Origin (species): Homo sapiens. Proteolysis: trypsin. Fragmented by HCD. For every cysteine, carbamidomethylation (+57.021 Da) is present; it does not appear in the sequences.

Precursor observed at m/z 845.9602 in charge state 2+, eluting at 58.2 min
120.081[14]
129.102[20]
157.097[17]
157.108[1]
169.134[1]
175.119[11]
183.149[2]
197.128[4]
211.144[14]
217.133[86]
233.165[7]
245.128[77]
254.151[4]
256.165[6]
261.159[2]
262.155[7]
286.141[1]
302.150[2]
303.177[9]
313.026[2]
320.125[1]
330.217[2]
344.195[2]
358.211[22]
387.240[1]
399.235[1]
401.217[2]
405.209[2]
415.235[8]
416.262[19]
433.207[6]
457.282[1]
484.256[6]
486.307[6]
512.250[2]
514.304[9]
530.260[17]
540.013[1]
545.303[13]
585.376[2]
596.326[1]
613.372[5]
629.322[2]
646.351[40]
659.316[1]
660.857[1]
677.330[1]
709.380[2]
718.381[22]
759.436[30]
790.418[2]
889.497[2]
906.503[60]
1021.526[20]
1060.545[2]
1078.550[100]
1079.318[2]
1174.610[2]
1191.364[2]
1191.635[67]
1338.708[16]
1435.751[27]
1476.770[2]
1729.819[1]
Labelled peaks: 175.12 y1 +R; 303.18 y2 +Q; 416.26 y3 +L; 545.30 y4 +E; 646.35 y5 +T; 759.44 y6 +L; 906.50 y7 +F; 1021.53 y8 +D; 1078.55 y9 +G; 1191.64 y10 +L; 596.33 y10^2; 1338.71 y11 +F; 1435.75 y12 +P; 718.38 y12^2; 157.10 b2 +GV; 256.17 b3 +V; 613.37 b6 +PFL; 157.11 y1-18; 399.24 y3-17; 629.32 y5-17; 1060.55 y9-18; 1174.61 y10-17; 709.38 y12-18^2; 129.10 a2; 585.38 a6; 169.13 int VP-28; 197.13 int VP; 217.13 int PF-28; 233.17 int FL-28; 245.13 int PF; 261.16 int FL; 286.14 int LGD; 320.13 int GDF; 344.20 int VPF; 358.21 int PFL; 415.24 int PFLG; 433.21 int FLGD; 457.28 int VPFL; 530.26 int PFLGD; 677.33 int PFLGDF; 120.08 imm(F)
Peptide matches:
#1 GVVPFLGDFLTELQR, 99%
Modifications: none | Formula: C79H123N19O22 | Calculated mass: 1689.9090 Da | Protein: Ral-GDS-related protein (RGL4, Q8IZJ4) | Residues: 388-402 | Residues the ladder does not order: G1-V2